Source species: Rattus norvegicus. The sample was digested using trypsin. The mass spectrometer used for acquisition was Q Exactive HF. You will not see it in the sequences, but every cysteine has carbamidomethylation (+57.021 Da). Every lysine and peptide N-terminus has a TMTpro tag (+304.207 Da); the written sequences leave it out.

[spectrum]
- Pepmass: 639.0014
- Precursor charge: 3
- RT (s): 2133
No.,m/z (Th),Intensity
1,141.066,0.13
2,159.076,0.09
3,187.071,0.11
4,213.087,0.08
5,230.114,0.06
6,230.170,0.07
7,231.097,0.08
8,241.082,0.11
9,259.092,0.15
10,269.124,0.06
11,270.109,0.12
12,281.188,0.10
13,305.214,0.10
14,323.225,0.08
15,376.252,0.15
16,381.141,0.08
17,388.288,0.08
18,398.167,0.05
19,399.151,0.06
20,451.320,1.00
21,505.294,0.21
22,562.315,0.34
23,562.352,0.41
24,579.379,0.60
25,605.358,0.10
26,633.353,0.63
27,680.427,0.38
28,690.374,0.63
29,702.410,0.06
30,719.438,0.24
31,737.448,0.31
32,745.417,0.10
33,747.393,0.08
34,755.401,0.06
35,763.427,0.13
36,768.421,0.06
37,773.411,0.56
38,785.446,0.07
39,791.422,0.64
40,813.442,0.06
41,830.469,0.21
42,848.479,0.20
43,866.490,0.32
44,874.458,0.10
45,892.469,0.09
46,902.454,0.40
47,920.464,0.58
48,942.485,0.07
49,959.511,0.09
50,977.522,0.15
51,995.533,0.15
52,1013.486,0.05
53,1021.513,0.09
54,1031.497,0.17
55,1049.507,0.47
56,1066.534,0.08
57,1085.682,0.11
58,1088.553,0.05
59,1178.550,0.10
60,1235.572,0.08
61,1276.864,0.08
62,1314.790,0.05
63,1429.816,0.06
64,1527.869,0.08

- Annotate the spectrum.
  451.32: y1 +K, 579.38: y2 +Q, 680.43: y3 +T, 737.45: y4 +G, 866.49: y5 +E, 995.53: y6 +E, 376.25: b1 +A, 505.29: b2 +E, 562.32: b3 +G, 633.35: b4 +A, 690.37: b5 +G, 791.42: b6 +T, 920.46: b7 +E, 1049.51: b8 +E, 1178.55: b9 +E, 1235.57: b10 +G, 562.35: y2-17, 719.44: y4-18, 848.48: y5-18, 977.52: y6-18, 773.41: b6-18, 902.45: b7-18, 1031.50: b8-18, 605.36: a4, 763.43: a6, 892.47: a7, 1021.51: a8, 141.07: internal GT-18, 159.08: internal GT, 187.07: internal EG, 213.09: internal TE-18, 230.11: internal TQ, 231.10: internal TE, 241.08: internal EE-18, 259.09: internal EE, 305.21: whole tag

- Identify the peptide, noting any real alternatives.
  AEGAGTEEEGTQK - 0.99

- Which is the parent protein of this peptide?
  Brain acid soluble protein 1 (Basp1, Q05175), residues 26 to 38.

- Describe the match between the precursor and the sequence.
  By calculation the m/z is 639.0015, which means an error of -0.2 ppm.

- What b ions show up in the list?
  b1, b2, b3, b4, b5, b6, b7, b8, b9 and b10.

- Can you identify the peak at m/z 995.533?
  The peak at m/z 995.533 is assigned to y6, which represents the last 6 residues (EEGTQK), charge 1+.